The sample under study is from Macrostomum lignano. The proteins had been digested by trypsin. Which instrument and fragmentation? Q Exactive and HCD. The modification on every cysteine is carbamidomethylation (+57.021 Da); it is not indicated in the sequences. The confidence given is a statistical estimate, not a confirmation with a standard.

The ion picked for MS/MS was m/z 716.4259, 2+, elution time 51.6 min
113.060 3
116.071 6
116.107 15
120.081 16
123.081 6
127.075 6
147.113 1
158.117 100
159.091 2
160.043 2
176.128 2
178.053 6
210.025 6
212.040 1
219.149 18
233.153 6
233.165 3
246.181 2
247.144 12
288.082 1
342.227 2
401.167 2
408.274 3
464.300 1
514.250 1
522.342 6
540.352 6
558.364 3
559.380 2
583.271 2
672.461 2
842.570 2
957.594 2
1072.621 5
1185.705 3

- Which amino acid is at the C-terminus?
  K, lysine.

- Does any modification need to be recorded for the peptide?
  No, none to report.

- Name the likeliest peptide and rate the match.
  VFIDDGLISLLVK [confident]

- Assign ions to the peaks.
  a2 = 219.149 | imm. F = 120.081 | b2 = 247.144 | y10 = 1072.621 | y11 = 1185.705 | y6 = 672.461 | y5 = 559.380 | y2 = 246.181 | y9 = 957.594 | int(IDDG) = 401.167 | y8 = 842.570 | y1 = 147.113 | int(DDG) = 288.082

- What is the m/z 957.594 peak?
  Ion: y9. m/z: 957.594. Corresponds to the last 9 residues (DGLISLLVK), charge 1+.

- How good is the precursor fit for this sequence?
  Calc. m/z 716.4265, error -0.9 ppm.